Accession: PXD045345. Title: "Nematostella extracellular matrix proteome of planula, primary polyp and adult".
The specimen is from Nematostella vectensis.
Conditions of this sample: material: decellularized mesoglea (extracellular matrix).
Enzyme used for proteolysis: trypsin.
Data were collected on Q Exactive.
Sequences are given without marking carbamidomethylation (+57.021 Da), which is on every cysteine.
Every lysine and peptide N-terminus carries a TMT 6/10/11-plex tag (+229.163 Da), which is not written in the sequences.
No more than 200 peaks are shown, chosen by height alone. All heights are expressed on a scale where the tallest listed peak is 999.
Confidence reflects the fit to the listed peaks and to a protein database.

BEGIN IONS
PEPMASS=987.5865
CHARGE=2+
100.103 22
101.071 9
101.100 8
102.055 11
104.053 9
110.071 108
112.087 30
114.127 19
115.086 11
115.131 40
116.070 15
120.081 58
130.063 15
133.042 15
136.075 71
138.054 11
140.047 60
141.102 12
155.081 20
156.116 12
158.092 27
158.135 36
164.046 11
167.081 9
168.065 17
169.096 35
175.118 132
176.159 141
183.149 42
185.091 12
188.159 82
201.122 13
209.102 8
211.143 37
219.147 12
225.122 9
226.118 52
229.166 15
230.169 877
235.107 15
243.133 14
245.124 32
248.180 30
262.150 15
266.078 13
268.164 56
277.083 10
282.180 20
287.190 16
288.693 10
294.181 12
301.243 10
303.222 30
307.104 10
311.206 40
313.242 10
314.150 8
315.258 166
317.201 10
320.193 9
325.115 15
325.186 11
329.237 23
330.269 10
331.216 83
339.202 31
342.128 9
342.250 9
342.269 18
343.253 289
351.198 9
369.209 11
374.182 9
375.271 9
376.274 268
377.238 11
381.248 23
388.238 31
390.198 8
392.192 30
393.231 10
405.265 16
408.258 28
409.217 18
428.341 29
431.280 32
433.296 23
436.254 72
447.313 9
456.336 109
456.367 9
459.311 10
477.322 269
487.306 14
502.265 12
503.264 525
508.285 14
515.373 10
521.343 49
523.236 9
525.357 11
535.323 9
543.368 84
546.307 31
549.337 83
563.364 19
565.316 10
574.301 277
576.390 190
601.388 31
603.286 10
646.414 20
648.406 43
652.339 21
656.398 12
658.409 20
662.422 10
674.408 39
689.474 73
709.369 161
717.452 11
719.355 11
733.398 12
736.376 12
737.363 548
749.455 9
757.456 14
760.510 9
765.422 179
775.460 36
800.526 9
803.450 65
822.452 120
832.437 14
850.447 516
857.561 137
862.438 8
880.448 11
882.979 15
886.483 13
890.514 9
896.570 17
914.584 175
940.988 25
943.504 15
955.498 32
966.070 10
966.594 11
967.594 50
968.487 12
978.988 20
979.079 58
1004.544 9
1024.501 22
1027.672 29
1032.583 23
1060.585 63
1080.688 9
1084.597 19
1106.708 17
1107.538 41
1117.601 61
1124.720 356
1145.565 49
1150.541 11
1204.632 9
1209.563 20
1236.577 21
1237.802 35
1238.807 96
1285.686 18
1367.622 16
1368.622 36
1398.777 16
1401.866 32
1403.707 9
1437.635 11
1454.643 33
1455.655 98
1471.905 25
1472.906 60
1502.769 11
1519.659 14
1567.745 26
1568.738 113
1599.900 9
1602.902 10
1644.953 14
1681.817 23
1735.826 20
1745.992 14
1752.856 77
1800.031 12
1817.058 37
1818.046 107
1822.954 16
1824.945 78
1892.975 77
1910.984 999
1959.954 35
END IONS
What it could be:
- TGDAYLPLGPAIVTK 99%
Calculated monoisotopic mass: 1973.1603 Da
Mass error: -0.9 ppm
Source protein: Fumarylacetoacetase-like C-terminal domain-containing protein (NEMVEDRAFT_v1g245160, A7SGM7)
Organism: Nematostella vectensis
Order not fixed by the main ion series: none
Peak identities: 230.17 is cleaved tag; 737.36 is b(5); 503.26 is b(3); 850.45 is b(6); 1124.72 is y(9); 574.30 is b(4); 477.32 is y(2); 376.27 is y(1); 576.39 is y(3); 914.58 is y(7); 709.37 is a(5); 857.56 is y(6); 822.45 is a(6); 549.34 is int. PLGPAI; 331.22 is b(1); 689.47 is y(4); 436.25 is int. PLGPA; 136.08 is immonium Y; 1060.59 is b(8); 1117.60 is b(9); 979.08 is prec-NH3++; 268.16 is int. PLG; 226.12 is int. GPA; 1237.80 is y(10); 388.24 is b(2); 339.20 is int. LGPA; 546.31 is a(4); 303.22 is a(1); 1027.67 is y(8); 1471.91 is y(12); 381.25 is int. LPLG; 1032.58 is a(8); 282.18 is int. PAI; 1285.69 is b(11); 896.57 is y(7)-H2O; 1106.71 is y(9)-H2O; 1398.78 is b(12); 832.44 is b(6)-H2O; 719.36 is b(5)-H2O; 459.31 is y(2)-H2O; 760.51 is y(5)